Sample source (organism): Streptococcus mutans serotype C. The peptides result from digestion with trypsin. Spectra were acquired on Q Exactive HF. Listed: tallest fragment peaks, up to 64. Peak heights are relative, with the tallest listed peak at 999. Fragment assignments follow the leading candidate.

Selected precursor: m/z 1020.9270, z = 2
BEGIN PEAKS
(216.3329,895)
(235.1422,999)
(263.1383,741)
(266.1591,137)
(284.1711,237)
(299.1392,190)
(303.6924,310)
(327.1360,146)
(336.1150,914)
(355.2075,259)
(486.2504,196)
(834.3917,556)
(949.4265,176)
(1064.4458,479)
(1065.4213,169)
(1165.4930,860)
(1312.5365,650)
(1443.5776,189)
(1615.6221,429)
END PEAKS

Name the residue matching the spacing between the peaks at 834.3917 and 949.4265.
Gap 115.0348: aspartate (D), residue mass 115.0269.

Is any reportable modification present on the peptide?
Nope.

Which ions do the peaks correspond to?
284.1711 y2+, 355.2075 y3+, 486.2504 y4+, 834.3917 y7+, 949.4265 y8+, 1064.4458 y9+, 1165.4930 y10+, 263.1383 b2+, 266.1591 y2-H2O+, 235.1422 a2+, 299.1392 int. YY-CO, 327.1360 int. YY

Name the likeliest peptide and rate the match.
VYYGDMFTDDGQYMAHK
Chance of being right: 99%

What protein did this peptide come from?
Glucosyltransferase-I (gtfB, P08987), residues 631 to 647; number of other genes with the same peptide: 1.

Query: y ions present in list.
y2, y3, y4, y7, y8, y9 and y10.

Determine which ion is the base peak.
m/z 235.1422 represents a2+, namely the first 2 residues (VY), charge 1+, minus CO.